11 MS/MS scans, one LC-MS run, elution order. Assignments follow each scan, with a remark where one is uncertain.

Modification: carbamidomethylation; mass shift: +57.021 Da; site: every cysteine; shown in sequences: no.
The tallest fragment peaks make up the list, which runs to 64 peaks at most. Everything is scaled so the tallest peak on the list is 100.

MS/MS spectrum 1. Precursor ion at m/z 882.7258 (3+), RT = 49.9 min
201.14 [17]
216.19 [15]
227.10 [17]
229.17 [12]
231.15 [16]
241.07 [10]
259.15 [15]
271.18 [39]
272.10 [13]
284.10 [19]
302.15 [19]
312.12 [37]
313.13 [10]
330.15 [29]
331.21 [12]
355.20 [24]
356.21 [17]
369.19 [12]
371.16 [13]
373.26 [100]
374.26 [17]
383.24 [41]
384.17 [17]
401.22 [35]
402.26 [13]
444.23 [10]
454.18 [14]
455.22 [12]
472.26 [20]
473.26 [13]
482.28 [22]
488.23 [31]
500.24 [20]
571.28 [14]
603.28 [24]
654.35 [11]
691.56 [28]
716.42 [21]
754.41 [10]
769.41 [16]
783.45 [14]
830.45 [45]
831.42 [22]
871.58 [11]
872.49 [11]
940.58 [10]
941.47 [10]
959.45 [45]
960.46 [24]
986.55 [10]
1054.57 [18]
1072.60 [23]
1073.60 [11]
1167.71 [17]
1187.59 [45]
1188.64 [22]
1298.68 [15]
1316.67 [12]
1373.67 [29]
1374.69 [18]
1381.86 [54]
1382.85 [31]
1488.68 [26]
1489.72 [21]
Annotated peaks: 373.26 y3+; 488.23 y4+; 603.28 y5+; 716.42 y6+; 830.45 y7+; 959.45 y8+; 1072.60 y9+; 1187.59 y10+; 1316.67 y11+; 1373.67 y12+; 1488.68 y13+; 259.15 b2+; 330.15 b3+; 401.22 b4+; 500.24 b5+; 571.28 b6+; 355.20 y3-H2O+; 1054.57 y9-H2O+; 1298.68 y11-H2O+; 241.07 b2-H2O+; 312.12 b3-H2O+; 383.24 b4-H2O+; 482.28 b5-H2O+; 654.35 b7-H2O+; 783.45 b8-H2O+; 231.15 a2+; 302.15 a3+ or y5++; 472.26 a5+ or b10++; 374.26 y3+ isotope; 402.26 b4+ isotope; 831.42 y7+ isotope; 960.46 y8+ isotope; 1073.60 y9+ isotope; 1188.64 y10+ isotope; 1374.69 y12+ isotope; 1489.72 y13+ isotope
Best hit: EEAAVATEAASQN[Deamidated]GEDLENLDDPEK - 80%; or EEAAVATEAASQNGEDLENLDDPEK as its M+1 isotope - 10%
The extra dalton could be deamidation or an isotope peak.

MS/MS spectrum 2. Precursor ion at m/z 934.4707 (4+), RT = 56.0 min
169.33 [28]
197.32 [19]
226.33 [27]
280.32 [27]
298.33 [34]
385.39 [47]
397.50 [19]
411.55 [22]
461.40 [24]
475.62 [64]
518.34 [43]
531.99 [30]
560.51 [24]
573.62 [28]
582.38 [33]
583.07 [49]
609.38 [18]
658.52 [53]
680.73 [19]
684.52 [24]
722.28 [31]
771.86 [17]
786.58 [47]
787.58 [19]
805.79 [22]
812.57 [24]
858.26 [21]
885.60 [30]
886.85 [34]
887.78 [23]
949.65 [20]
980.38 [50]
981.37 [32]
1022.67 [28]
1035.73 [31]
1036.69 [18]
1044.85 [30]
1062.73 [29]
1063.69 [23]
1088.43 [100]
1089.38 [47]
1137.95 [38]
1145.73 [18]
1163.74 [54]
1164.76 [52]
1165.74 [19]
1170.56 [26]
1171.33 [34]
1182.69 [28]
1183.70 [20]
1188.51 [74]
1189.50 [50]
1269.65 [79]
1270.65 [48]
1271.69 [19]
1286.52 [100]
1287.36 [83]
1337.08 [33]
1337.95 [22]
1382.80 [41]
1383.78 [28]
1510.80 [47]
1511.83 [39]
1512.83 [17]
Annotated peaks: 385.39 y3+; 658.52 y6+; 786.58 y7+; 885.60 y8+; 1022.67 y9+; 1182.69 y10+; 1269.65 y11+; 1382.80 y12+; 1511.83 y13+; 980.38 y17++; 1088.43 y19++; 1137.95 y20++; 1188.51 y21++; 1286.52 y23++; 858.26 y23+++; 1337.08 y24++; 226.33 b2+; 684.52 b6+; 812.57 b7+; 949.65 b8+; 475.62 b8++; 1062.73 b9+; 531.99 b9++; 1163.74 b10+; 582.38 b10++; 680.73 b12++; 1145.73 b10-H2O+; 787.58 y7+ isotope; 1063.69 b9+ isotope; 1183.70 y10+ isotope; 1270.65 y11+ isotope; 1383.78 y12+ isotope; 1512.83 y13+ isotope
Best hit: KPPVFDQHLTPVTVSEGEYVQ[Deamidated]LSCHVQGSEPIR - 80%

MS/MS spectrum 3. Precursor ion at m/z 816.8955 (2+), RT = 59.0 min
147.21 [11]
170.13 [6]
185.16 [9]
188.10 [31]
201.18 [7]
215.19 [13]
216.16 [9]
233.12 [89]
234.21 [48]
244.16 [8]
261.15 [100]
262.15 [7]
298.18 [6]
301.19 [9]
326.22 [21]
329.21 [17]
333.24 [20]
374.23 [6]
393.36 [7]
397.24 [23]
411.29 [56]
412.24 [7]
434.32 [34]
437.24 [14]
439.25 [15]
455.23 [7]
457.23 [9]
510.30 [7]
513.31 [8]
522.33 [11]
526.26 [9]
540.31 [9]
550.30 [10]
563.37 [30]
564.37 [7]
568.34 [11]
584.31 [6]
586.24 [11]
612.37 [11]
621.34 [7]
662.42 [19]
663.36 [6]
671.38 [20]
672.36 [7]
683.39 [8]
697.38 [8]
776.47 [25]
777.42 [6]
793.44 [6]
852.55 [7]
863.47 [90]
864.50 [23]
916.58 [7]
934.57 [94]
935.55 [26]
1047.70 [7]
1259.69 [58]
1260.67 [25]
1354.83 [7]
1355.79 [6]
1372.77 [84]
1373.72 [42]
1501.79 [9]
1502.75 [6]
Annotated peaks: 147.21 y1+; 234.21 y2+; 333.24 y3+; 434.32 y4+; 563.37 y5+; 662.42 y6+; 776.47 y7+; 863.47 y8+; 934.57 y9+; 1047.70 y10+; 1259.69 y12+; 1372.77 y13+; 1501.79 y14+; 261.15 b2+; 374.23 b3+; 586.24 b5+; 916.58 y9-H2O+; 621.34 y12-H2O++; 1354.83 y13-H2O+; 244.16 b2-NH3+; 568.34 b5-H2O+; 233.12 a2+; 671.38 a6+; 564.37 y5+ isotope; 663.36 y6+ isotope; 777.42 y7+ isotope; 864.50 y8+ isotope; 935.55 y9+ isotope; 1260.67 y12+ isotope; 1373.72 y13+ isotope; 1502.75 y14+ isotope
Best hit: MEID[Dehydrated]DLASNVETVSK - 45%; or MEIDD[Dehydrated]LASNVETVSK - 45%
Positional isomers that this scan does not fully resolve.

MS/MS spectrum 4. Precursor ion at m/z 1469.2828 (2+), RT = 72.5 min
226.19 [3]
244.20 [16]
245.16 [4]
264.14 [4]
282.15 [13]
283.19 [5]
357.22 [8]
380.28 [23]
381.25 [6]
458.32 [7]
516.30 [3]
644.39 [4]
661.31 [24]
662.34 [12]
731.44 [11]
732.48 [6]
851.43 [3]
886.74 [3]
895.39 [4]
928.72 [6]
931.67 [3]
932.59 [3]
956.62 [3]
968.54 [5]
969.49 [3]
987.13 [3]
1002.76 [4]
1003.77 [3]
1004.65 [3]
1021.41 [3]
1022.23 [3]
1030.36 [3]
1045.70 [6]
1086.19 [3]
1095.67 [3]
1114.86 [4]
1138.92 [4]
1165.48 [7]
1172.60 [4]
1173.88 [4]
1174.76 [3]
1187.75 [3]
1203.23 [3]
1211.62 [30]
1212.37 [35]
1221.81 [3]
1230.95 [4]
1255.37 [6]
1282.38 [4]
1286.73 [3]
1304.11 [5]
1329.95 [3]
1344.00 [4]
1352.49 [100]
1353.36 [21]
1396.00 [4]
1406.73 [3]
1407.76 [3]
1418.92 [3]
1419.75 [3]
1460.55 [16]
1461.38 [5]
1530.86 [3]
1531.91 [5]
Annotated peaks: 244.20 y2+; 357.22 y3+; 458.32 y4+; 644.39 y5+; 731.44 y6+; 931.67 y8+; 1531.91 y14+; 1022.23 y19++; 1086.19 y20++; 1211.62 y23++; 1255.37 y24++; 1352.49 y26++; 516.30 b5+; 895.39 b9+; 1406.73 b14+; 226.19 y2-H2O+; 1172.60 b12-H2O+; 1460.55 p-H2O++; 732.48 y6+ isotope; 1407.76 b14+ isotope
Best hit: FSPPSPPGKPVVTDITEN[Deamidated]AATVSWTLPK - 70%; or FSPPSPPGKPVVTDITENAATVSWTLPK as its M+1 isotope - 15%
The extra dalton could be deamidation or an isotope peak.

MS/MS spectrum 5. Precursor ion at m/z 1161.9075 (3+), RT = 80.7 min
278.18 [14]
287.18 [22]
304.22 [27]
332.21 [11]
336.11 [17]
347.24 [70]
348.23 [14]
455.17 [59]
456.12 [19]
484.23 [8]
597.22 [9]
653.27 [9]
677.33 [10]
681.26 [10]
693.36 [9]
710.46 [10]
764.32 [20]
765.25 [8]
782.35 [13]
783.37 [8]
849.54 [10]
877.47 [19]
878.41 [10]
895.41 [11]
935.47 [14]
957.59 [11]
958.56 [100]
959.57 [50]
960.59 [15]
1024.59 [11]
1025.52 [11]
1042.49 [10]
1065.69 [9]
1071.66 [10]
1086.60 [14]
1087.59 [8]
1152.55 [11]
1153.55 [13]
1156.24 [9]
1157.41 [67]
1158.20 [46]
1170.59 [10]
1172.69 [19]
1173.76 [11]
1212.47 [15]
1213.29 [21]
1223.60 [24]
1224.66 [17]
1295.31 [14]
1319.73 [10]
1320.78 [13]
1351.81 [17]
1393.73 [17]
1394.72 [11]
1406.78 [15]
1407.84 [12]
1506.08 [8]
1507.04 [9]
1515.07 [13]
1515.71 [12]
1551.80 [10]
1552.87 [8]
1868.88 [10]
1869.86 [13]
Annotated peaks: 677.33 y7+; 958.56 y10+; 1071.66 y11+; 1172.69 y12+; 1319.73 y13+; 1406.78 y14+; 484.23 b4+; 597.22 b5+; 710.46 b6+; 957.59 b17++; 1156.24 b20++; 1551.80 y15-H2O+; 336.11 b3-NH3+; 935.47 b8-NH3+; 1170.59 a10+; 693.36 b6-NH3+ or b18+++; 959.57 y10+ isotope; 1173.76 y12+ isotope; 1407.84 y14+ isotope; 1552.87 y15-H2O+ isotope
Best hit: QSHMLLIEDMTKEDAGNYSFTIPALGLSTSGR as its M+1 isotope - 90%
Elemental formula: C150H240N40O51S2 | Matched intensity: 31% | Bonds covered: 10 of 31

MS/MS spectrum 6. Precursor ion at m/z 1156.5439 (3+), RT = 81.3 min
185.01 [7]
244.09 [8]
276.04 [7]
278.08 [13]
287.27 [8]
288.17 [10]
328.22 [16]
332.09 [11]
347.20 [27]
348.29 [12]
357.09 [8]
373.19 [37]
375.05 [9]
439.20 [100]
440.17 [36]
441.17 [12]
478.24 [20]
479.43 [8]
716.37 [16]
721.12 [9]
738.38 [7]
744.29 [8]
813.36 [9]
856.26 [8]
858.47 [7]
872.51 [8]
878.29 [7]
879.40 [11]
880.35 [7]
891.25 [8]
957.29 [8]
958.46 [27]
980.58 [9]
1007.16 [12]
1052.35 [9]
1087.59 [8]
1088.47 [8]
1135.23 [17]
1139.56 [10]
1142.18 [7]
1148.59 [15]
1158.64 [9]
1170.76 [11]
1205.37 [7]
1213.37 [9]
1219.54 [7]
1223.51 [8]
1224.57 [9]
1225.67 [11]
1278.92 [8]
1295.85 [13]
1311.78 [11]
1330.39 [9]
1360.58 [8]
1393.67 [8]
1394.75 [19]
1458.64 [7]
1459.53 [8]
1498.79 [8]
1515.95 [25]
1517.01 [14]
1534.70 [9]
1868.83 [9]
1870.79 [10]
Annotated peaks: -
Best hit: no peptide assigned

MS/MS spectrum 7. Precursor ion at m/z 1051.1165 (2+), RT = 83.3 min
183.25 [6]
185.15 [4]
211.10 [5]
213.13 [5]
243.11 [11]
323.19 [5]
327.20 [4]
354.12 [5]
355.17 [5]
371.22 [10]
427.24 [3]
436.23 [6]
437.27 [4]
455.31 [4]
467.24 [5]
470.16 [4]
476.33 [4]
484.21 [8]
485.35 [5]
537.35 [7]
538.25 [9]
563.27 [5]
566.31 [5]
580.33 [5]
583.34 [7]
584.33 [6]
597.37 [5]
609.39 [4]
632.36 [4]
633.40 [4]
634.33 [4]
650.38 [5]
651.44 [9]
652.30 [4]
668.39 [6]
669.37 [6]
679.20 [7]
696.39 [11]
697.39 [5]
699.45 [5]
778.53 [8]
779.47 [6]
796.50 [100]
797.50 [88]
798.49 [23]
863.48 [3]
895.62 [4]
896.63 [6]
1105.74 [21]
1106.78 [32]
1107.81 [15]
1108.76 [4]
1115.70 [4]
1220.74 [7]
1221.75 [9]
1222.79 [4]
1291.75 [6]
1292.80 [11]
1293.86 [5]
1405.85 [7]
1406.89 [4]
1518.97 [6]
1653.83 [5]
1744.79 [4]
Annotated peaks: -
Best hit: unassigned

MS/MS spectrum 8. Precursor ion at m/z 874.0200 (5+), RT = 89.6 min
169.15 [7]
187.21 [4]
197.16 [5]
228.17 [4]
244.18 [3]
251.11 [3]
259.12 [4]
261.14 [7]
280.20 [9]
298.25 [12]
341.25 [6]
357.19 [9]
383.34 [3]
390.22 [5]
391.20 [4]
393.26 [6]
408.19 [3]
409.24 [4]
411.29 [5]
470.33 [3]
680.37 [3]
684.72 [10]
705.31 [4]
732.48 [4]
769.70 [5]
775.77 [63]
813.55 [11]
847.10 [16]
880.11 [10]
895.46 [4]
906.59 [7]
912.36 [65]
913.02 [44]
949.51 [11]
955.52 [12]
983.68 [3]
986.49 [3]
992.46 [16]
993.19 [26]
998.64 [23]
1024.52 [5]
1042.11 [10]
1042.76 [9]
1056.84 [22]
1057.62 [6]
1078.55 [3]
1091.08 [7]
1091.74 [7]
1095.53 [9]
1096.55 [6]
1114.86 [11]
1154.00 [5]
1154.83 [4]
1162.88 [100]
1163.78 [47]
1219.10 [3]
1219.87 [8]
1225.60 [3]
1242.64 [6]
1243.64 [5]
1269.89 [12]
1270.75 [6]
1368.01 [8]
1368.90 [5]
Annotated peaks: 1056.84 y17++; 1162.88 y19++; 775.77 y19+++; 1219.10 y20++; 813.55 y20+++; 1269.89 y21++; 847.10 y21+++; 880.11 y22+++; 1368.01 y23++; 912.36 y23+++; 998.64 y25+++; 1042.11 y26+++; 1114.86 y28+++; 228.17 b2+; 357.19 b3+; 470.33 b4+; 732.48 b6+; 895.46 b7+; 1024.52 b8+; 1095.53 b9+; 1242.64 b10+; 1078.55 b9-NH3+; 1225.60 b10-NH3+; 949.51 y24-H2O+++ or y24-NH3+++; 955.52 y7-NH3+ or y24+++; 992.46 y16++ or y25-H2O+++; 1096.55 b9+ isotope; 1243.64 b10+ isotope
Best hit: LNEIDFYEAFMEEPVTIPDKPNSEEEIVNFVEEHRR as its M+1 isotope - 75%; or LNEIDFYEAFMEEPVTIPDKPNSEEEIVN[Deamidated]FVEEHRR - 5%; or LNEIDFYEAFMEEPVTIPDKPN[Deamidated]SEEEIVNFVEEHRR - 5%

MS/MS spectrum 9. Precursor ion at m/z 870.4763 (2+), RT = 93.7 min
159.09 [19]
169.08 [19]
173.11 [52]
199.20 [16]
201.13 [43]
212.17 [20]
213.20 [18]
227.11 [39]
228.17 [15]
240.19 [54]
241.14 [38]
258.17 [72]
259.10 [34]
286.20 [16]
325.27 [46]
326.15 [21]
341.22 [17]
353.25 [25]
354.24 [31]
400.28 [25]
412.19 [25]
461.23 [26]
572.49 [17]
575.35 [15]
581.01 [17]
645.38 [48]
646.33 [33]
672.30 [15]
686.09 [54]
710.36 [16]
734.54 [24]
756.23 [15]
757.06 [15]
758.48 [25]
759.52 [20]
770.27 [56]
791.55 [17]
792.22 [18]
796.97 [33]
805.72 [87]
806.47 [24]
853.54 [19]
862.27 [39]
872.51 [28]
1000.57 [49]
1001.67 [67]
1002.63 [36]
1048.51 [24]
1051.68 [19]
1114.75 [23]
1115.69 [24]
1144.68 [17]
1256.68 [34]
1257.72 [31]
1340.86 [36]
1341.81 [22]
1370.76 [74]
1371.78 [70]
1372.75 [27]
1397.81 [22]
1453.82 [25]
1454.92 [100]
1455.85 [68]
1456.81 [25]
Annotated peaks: 461.23 y5+; 645.38 y7+; 758.48 y8+; 1000.57 y10+; 1453.82 y15+; 286.20 b2+; 400.28 b4+; 853.54 y9-H2O+; 325.27 b3-H2O+; 258.17 a2+
Best hit: WVGGPEIELIAIATGGR as its M+1 isotope - 25%

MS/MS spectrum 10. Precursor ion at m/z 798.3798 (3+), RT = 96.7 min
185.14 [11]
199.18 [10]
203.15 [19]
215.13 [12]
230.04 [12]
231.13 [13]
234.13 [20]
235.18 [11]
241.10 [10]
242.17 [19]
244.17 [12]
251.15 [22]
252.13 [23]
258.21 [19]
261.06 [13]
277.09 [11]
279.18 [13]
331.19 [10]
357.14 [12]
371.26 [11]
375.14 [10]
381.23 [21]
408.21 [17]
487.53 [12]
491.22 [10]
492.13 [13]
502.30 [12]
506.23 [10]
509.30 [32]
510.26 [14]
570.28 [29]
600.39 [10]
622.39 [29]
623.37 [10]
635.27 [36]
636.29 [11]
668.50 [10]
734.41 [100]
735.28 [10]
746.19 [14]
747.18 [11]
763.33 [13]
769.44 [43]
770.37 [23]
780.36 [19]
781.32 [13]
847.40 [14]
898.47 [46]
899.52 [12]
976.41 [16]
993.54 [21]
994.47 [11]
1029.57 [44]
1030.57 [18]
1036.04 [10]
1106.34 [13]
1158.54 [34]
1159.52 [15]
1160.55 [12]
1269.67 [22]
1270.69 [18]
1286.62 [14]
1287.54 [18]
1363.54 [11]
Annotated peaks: 234.13 y2+; 381.23 y3+; 509.30 y4+; 622.39 y5+; 769.44 y6+; 898.47 y7+; 1029.57 y8+; 1158.54 y9+; 1286.62 y10+; 279.18 b2+; 408.21 b3+; 635.27 b5+; 763.33 b6+; 1363.54 b11+; 847.40 b7-NH3+; 976.41 b8-NH3+; 251.15 a2+; 510.26 y4+ isotope; 623.37 y5+ isotope; 636.29 b5+ isotope; 770.37 y6+ isotope; 899.52 y7+ isotope; 1030.57 y8+ isotope; 1159.52 y9+ isotope
Best hit: FMENLQTEIQEMEFLQFSK as its M+1 isotope - 90%
Elemental formula: C107H162N24O34S2 | Matched intensity: 45% | Bonds covered: 13 of 18

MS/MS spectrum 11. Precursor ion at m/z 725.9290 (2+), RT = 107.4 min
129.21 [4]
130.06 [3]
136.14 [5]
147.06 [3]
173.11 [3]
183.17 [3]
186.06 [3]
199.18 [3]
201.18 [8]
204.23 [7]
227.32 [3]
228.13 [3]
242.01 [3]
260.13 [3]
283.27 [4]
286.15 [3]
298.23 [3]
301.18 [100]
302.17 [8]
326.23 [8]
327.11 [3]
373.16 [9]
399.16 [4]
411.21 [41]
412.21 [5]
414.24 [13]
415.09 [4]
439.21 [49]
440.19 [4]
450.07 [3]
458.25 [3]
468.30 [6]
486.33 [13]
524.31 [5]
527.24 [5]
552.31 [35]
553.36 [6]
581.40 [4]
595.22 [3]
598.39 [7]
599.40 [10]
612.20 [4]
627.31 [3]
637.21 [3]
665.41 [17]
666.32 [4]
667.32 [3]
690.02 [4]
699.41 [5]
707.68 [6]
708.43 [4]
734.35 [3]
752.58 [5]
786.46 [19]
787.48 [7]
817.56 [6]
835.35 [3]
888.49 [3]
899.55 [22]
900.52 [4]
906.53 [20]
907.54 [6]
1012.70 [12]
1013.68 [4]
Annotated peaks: 147.06 y1+; 204.23 y2+; 301.18 y3+; 414.24 y4+; 598.39 y6+; 699.41 y7+; 786.46 y8+; 899.55 y9+; 1012.70 y10+; 326.23 b3+; 439.21 b4+; 552.31 b5+; 665.41 b6+; 283.27 y3-H2O+; 581.40 y6-NH3+; 734.35 b7-H2O+; 906.53 b9-H2O+; 201.18 a2+; 298.23 a3+; 411.21 a4+; 524.31 a5+; 415.09 y4+ isotope; 440.19 b4+ isotope; 553.36 b5+ isotope; 666.32 b6+ isotope; 787.48 y8+ isotope; 900.52 y9+ isotope; 907.54 b9-H2O+ isotope; 1013.68 y10+ isotope
Best hit: EVD[Dehydrated]ILISTALIPGK - 60%; or E[Dehydrated]VDILISTALIPGK - 25%
Positional isomers that this scan does not fully resolve.

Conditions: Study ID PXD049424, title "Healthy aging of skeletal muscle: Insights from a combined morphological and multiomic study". Derived from Homo sapiens. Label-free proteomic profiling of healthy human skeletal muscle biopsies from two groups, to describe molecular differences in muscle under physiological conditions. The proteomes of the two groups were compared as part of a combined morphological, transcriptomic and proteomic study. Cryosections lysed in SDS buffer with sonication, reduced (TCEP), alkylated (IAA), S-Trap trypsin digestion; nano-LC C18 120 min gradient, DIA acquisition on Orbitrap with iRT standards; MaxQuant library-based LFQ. Sample conditions: material: skeletal muscle biopsy; clinical group: healthy (no neuromuscular disorder); extract: whole tissue protein lysate, tryptic digest. The proteins were cleaved with trypsin. Spectra from Orbitrap Fusion Lumos, fragmentation method HCD. Fragment masses are of low resolution, good to about 0.5 m/z.